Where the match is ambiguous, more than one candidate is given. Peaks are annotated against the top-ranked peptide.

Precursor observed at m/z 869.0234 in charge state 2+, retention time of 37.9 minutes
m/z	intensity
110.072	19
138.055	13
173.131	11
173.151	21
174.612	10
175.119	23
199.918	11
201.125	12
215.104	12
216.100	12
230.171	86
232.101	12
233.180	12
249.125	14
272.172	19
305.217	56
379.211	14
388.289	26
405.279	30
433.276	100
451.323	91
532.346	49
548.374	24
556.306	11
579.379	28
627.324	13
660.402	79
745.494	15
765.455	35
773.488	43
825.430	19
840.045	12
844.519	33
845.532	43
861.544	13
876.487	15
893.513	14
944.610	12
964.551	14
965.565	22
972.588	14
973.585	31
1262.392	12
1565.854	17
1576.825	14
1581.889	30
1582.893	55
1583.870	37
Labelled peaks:
433.276  b1
451.323  y1
660.402  b3
305.217  whole tag
532.346  b2
773.488  b4
765.455  y3
844.519  b5
405.279  a1
579.379  y2
745.494  a4
876.487  y4-NH3
972.588  b6
893.513  y4
964.551  y5
Likeliest peptide: [TMTpro]-QVQLAQWQK[TMTpro]
How sure: 99%
Other contenders: none found
Modified residues: a TMTpro tag on the N-terminus and a TMTpro tag on K9
Calculated monoisotopic mass: 1736.0230 Da
Matched intensity: 47%
Bond coverage: 8 of 8
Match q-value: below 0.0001
Protein: Cytochrome c oxidase assembly factor 3 homolog, mitochondrial (Coa3, Q9D2R6)
Position in protein: 40-48
Neutral mass: 1736.032 Da

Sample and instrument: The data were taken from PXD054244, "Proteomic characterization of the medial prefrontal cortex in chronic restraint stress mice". The sample comes from Mus musculus. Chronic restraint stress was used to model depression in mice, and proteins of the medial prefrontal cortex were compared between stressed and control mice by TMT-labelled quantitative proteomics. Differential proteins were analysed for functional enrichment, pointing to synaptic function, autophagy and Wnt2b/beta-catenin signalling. Recorded for this sample: material: medial prefrontal cortex. Digestion enzyme: trypsin. Data were collected on Orbitrap Fusion Lumos.